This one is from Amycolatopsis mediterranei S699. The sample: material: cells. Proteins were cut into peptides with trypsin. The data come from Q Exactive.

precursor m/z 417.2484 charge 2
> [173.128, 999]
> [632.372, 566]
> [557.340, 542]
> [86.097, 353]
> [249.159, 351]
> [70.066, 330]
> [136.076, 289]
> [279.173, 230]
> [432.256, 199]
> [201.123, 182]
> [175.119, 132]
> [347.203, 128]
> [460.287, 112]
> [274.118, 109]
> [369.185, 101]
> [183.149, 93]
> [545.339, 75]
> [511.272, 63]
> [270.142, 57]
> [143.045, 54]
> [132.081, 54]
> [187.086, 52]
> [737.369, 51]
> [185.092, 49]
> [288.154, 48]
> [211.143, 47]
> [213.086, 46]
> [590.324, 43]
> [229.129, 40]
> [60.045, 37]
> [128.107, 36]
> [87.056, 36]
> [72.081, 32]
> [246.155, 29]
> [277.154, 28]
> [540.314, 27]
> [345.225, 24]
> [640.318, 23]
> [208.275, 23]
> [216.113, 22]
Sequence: YIPLTAR, 99%
Mods: none | Elemental formula: C39H64N10O10 | Calculated monoisotopic mass: 832.4807 Da | Precursor mass error: +1.9 ppm | Precursor neutral mass: 832.482 Da
Interpreted peaks: 175.119 y(1) +R | 246.155 y(2) +A | 347.203 y(3) +T | 460.287 y(4) +L | 557.340 y(5) +P | 279.173 y(5)²⁺ | 277.154 b(2) +YI | 229.129 y(2)-NH3 | 540.314 y(5)-NH3 | 249.159 a(2) | 183.149 internal IP-CO | 211.143 internal IP | 70.066 immonium P | 86.097 immonium L/I | 136.076 immonium Y
Another precursor seems to contribute: SISISVAR/2 at m/z 416.75, with 201.123 b(2) | 288.154 b(3) | 345.225 y(3) | 432.256 y(4) | 545.339 y(5) | 632.372 y(6)